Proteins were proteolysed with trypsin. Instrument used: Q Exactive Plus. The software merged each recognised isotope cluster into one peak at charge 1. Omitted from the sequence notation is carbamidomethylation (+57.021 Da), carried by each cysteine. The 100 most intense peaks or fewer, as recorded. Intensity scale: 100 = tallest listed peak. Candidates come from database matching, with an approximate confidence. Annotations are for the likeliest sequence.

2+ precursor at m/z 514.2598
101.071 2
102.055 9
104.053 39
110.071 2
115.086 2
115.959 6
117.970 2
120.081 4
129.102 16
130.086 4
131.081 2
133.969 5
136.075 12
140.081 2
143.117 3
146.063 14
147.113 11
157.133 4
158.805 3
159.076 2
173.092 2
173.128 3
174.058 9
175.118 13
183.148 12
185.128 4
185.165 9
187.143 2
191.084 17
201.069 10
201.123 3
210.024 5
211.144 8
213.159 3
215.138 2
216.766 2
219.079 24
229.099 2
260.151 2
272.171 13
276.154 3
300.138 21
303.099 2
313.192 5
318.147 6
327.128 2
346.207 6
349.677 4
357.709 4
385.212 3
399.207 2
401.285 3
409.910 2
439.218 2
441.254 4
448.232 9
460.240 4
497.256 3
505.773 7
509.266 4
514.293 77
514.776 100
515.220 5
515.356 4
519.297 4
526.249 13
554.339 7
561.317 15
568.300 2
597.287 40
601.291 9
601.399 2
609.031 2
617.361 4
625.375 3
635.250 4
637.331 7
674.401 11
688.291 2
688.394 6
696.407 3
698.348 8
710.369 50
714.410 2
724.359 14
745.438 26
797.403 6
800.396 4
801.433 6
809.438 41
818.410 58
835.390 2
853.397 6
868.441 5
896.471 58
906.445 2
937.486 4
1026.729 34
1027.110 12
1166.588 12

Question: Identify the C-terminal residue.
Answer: Lysine (K)

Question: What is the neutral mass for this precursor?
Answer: Neutral mass: 1026.505 Da; formula: (m/z − 1.00728) × 2.

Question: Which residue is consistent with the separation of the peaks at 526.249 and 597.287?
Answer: The observed gap, 71.038, agrees with the residue mass of alanine (A), 71.037.

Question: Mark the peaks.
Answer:
- immonium E, 102.055
- immonium M, 104.053
- y1-H2O, 129.102
- y1-NH3, 130.086
- internal AS-CO, 131.081
- immonium Y, 136.075
- y1, 147.113
- internal LA-CO, 157.133
- internal AS, 159.076
- internal LA, 185.128
- internal VL-CO, 185.165
- a2, 191.084
- b2-H2O, 201.069
- internal VL, 213.159
- b2, 219.079
- y2, 276.154
- b3-H2O, 300.138
- b3, 318.147
- y3, 439.218
- y4, 526.249
- y5, 597.287
- y6, 710.369
- y7, 809.438
- y8, 896.471

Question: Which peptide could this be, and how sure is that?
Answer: {"MSVLASYEK": "99%"}

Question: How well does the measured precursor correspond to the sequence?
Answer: By calculation the m/z is 514.2601, which means an error of -0.5 ppm.

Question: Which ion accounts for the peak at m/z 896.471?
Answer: That's y8 at m/z 896.471, in other words the last 8 residues (SVLASYEK), charge 1+.